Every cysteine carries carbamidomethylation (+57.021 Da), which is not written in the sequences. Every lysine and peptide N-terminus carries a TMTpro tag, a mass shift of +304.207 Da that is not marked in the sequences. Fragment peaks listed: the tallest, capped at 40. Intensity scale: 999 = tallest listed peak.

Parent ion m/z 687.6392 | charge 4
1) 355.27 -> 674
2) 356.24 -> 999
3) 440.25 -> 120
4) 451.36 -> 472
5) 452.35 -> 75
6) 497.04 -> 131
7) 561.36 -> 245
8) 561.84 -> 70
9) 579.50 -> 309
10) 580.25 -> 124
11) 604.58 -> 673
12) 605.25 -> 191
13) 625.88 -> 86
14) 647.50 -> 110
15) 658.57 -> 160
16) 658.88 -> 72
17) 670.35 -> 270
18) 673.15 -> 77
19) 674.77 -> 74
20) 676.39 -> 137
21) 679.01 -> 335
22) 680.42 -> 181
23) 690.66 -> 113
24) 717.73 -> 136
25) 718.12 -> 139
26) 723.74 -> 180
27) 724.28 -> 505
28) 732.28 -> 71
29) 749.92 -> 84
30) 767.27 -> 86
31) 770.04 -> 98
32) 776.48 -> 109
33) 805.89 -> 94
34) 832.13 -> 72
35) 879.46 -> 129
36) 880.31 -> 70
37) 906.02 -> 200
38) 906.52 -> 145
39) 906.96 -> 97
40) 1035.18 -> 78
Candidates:
  LADQFLEEQKQETQK, probability 0.99
PTMs: only the fixed ones; Matched intensity: 34%; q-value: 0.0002; Protein: Protein GOLM2 (GOLM2, Q6P4E1); Residues: 183-197; Observed mass: 2746.528 Da
Fragment annotation:
| m/z | ion |
|---|---|
| 451.36 | y1 |
| 579.50 | y2 |
| 680.42 | y3 |
| 749.92 | y7(2+) |
| 604.58 | b3 |
| 732.28 | b4 |
| 879.46 | b5 |
| 497.04 | b6(2+) |
| 625.88 | b8(2+) |
| 906.02 | b10(2+) |
| 561.36 | b7(2+) or y2-H2O |
| 452.35 | y1+i |
| 880.31 | b5+i |

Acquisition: Source organism: Homo sapiens. Conditions of this sample: material: cultured cells; extract: OOPS interface (RNA-bound proteins); mixed conditions: mesothelioma patient-derived cell lines 7T, 8T, 13T and healthy primary control cells. The proteins underwent trypsin digestion. Instrument: Orbitrap Fusion Lumos (fragmentation by CID). The fragment scans are low resolution (about ±0.5 m/z).